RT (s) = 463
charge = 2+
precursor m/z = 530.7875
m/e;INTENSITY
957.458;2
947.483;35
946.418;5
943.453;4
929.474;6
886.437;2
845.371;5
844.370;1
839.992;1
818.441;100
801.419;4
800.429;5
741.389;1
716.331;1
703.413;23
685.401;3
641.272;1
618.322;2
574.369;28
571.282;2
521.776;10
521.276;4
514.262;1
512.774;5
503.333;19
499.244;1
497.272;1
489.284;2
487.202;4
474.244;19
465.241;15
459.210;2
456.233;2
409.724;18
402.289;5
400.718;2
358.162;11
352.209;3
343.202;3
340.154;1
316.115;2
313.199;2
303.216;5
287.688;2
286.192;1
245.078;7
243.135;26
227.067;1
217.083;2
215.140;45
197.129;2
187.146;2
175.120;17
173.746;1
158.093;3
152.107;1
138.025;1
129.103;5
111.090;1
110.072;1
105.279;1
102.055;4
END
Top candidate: LEDEATVKR
Confidence in the match: 99%
Modified residues: none
Calculated monoisotopic mass: 1059.5560 Da
Cleavages seen: 8 of 8
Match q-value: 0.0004
Cleavage: one end was not made by the enzyme
Residues the ladder does not order: none
Peak labels:
| m/z | ion |
|---|---|
| 102.055 | imm(E) |
| 158.093 | y1-NH3 |
| 175.120 | y1 |
| 215.140 | a2 |
| 217.083 | ED-CO internal |
| 227.067 | ED-H2O internal |
| 243.135 | b2 |
| 245.078 | ED internal |
| 286.192 | y2-NH3 |
| 287.688 | y5(2+) |
| 303.216 | y2 |
| 316.115 | DEA internal |
| 340.154 | b3-H2O |
| 343.202 | y6-H2O(2+) |
| 352.209 | y6(2+) |
| 358.162 | b3 |
| 400.718 | y7-H2O(2+) |
| 402.289 | y3 |
| 409.724 | y7(2+) |
| 459.210 | a4 |
| 465.241 | y8-H2O(2+) |
| 474.244 | y8(2+) |
| 487.202 | b4 |
| 503.333 | y4 |
| 521.776 | precursor-H2O(2+) |
| 574.369 | y5 |
| 685.401 | y6-H2O |
| 703.413 | y6 |
| 800.429 | y7-H2O |
| 801.419 | y7-NH3 |
| 818.441 | y7 |
| 929.474 | y8-H2O |
| 947.483 | y8 |

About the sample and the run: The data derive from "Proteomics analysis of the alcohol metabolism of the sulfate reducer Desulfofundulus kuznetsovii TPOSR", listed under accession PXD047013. The analysed material came from Desulfofundulus sp. TPOSR. Recorded for this sample: strain: TPOSR (DSM 110707); genome: GCF_011393055.1; material: cells; time: mid-exponential phase. Enzyme used for proteolysis: trypsin. Instrument and fragmentation method: Orbitrap Exploris 480, HCD.